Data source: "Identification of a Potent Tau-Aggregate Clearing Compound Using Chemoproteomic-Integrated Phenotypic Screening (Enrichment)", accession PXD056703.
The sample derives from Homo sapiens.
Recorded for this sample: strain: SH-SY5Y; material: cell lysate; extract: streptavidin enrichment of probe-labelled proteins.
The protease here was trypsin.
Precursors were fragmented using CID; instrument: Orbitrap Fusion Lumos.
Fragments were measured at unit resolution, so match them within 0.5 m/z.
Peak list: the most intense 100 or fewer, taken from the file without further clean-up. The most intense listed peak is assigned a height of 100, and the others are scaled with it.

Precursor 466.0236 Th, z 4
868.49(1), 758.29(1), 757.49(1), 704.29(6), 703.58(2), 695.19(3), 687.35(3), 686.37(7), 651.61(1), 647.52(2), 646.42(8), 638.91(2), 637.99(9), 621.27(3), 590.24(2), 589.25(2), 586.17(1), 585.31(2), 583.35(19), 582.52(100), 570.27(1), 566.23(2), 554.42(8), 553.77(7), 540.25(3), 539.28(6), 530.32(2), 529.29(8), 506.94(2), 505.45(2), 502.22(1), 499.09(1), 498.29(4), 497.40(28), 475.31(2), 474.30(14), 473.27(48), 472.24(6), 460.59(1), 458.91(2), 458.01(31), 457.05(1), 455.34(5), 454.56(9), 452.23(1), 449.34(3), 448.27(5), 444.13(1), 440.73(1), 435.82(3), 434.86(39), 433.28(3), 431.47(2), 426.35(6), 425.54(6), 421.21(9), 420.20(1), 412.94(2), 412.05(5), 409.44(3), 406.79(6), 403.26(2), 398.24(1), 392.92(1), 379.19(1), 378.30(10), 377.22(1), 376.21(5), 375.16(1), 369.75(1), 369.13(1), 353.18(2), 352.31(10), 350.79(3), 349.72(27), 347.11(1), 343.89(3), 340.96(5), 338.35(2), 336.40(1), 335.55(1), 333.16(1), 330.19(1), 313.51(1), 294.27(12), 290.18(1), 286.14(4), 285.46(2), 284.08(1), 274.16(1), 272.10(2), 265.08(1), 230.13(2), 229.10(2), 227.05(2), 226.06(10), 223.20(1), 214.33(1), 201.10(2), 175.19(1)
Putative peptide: K(+229.16)DPQGLGLHFYK(+229.16)
Confidence: good
Modifications: a TMT 6/10/11-plex tag on K1 and a TMT 6/10/11-plex tag on K12; Molecular formula: C82[13C]8H139N19[15N]2O21; Calculated monoisotopic mass: 1860.0663 Da; Share of listed intensity explained: 52%; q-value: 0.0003; From protein: Nuclear pore complex protein Nup155 (NUP155, O75694); Species: Homo sapiens; Precursor neutral mass: 1860.065 Da; Order taken from the database: K1-D2, G7-H9
Peak assignments: y1 (376.21); y2 (539.28); y3 (686.37); y6^2+ (497.40); y7^2+ (553.77); y8^2+ (582.52); y9^2+ (646.42); b2 (473.27); b4^2+ (349.72); b5^2+ (378.30); b6^2+ (434.86); y1 iso1 (377.22); b2 iso1 (474.30); y2 iso1 (540.25); y3 iso1 (687.35)